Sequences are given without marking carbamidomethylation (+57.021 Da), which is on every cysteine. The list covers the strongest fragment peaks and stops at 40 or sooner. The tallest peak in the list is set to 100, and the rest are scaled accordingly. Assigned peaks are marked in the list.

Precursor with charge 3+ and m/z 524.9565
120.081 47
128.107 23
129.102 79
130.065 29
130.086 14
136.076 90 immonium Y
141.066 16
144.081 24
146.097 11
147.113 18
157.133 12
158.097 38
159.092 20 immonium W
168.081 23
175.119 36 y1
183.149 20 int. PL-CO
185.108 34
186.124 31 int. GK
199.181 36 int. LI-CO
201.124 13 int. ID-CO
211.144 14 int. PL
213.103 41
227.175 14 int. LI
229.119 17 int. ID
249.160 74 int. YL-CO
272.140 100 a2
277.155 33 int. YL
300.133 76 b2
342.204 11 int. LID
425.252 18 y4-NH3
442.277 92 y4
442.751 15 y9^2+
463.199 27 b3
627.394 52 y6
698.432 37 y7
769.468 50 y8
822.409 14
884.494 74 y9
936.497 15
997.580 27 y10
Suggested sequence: [+26.0157]-SWYLIDAAGKPLGR - 80%
Neutral mass: 1571.848 Da

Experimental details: The sample material stems from Treponema denticola ATCC 35405. Sample details: strain: ATCC 35405. Digestion enzyme: trypsin. These are HCD spectra acquired on Q Exactive.